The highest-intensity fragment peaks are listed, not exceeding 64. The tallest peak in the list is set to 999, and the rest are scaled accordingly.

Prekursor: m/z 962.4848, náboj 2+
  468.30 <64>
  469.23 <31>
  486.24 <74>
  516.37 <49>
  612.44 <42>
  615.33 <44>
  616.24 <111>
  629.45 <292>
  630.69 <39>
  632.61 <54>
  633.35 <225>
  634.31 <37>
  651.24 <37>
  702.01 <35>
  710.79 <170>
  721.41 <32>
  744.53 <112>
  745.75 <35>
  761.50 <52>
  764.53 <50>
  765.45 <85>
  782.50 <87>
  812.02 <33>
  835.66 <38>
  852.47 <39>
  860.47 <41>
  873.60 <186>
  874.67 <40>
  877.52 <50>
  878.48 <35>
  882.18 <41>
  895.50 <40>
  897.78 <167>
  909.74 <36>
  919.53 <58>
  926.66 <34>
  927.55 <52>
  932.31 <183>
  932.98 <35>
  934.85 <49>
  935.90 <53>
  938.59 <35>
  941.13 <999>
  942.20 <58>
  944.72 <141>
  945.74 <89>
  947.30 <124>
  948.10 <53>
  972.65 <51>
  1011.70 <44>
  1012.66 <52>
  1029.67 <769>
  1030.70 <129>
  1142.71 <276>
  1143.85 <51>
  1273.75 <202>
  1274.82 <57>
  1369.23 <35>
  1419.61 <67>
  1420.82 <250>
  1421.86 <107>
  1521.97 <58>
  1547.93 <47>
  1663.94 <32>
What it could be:
* [+43.0058]-SGNTTFMIGVEDIRVNK, probability 0.70
Neutral mass: 1922.955 Da
Explained peaks:
516.37 y4+
629.45 y5+ +I
744.53 y6+ +D
873.60 y7+ +E
972.65 y8+ +V
1029.67 y9+ +G
1142.71 y10+ +I
1273.75 y11+ +M
1420.82 y12+ +F
710.79 y12++
1521.97 y13+ +T
761.50 y13++
812.02 y14++ +T
897.78 y16++ +GN
651.24 b6+
782.50 b7+ +M
895.50 b8+ +I
1663.94 b15+
612.44 y5-NH3+
1011.70 y9-H2O+
1012.66 y9-NH3+
486.24 b5-H2O+
633.35 b6-H2O+
765.45 b7-NH3+
877.52 b8-H2O+
1547.93 b14-NH3+
874.67 y7+ iso1
1030.70 y9+ iso1
1143.85 y10+ iso1
1274.82 y11+ iso1
1421.86 y12+ iso1

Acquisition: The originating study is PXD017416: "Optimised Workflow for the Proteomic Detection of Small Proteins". The biological source of the sample is Bacillus subtilis subsp. subtilis str. 168. Protease used: trypsin. MS/MS fragmentation: CID. Fragments were measured at unit resolution, so match them within 0.5 m/z.